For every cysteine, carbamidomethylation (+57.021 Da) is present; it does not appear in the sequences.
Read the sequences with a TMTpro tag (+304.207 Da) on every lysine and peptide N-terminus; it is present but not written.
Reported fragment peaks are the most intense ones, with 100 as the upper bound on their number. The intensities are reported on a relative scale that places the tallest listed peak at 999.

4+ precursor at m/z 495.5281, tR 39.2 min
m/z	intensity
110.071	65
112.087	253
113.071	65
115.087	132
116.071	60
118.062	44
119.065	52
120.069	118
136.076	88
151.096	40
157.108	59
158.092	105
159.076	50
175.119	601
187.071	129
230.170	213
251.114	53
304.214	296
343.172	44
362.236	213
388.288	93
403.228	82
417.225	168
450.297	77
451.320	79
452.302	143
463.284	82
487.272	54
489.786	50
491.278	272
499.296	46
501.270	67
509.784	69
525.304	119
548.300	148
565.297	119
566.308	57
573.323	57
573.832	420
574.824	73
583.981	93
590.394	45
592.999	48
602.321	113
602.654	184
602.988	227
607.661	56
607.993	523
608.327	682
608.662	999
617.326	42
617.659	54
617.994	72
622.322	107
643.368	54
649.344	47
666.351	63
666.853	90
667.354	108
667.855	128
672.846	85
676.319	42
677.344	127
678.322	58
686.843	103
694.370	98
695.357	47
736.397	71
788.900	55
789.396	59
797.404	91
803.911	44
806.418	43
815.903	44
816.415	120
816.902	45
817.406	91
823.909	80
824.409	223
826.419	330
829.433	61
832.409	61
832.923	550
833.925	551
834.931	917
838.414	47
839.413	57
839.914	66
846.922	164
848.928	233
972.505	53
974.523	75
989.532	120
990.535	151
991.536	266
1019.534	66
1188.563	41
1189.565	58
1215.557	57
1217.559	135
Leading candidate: GEGERPAQNEKR
Certainty: 0.99
Modified residues: only the fixed ones | Matched intensity: 26% | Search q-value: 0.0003 | From protein: Heterogeneous nuclear ribonucleoprotein M (HNRNPM, P52272) | Organism: Homo sapiens
What each peak is: 175.119 (y1) | 304.214 (y2²⁺) | 489.786 (y5²⁺) | 525.304 (y6²⁺) | 573.832 (y7²⁺) | 362.236 (b1) | 491.278 (b2) | 548.300 (b3) | 677.344 (b4) | 417.225 (b5²⁺) | 501.270 (b7²⁺) | 565.297 (b8²⁺) | 622.322 (b9²⁺) | 686.843 (b10²⁺) | 157.108 (y1-H2O) | 158.092 (y1-NH3) | 590.394 (y2-NH3) | 643.368 (y8-NH3²⁺) | 736.397 (y10-NH3²⁺) | 816.415 (b5-NH3) | 678.322 (b10-NH3²⁺) | 463.284 (a2) | 649.344 (a4) | 343.172 (int. GER) | 112.087 (imm(R-NH3))

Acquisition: Material from Homo sapiens was analysed. Enzymatic digestion was performed using trypsin. These are HCD spectra acquired on Orbitrap Exploris 480.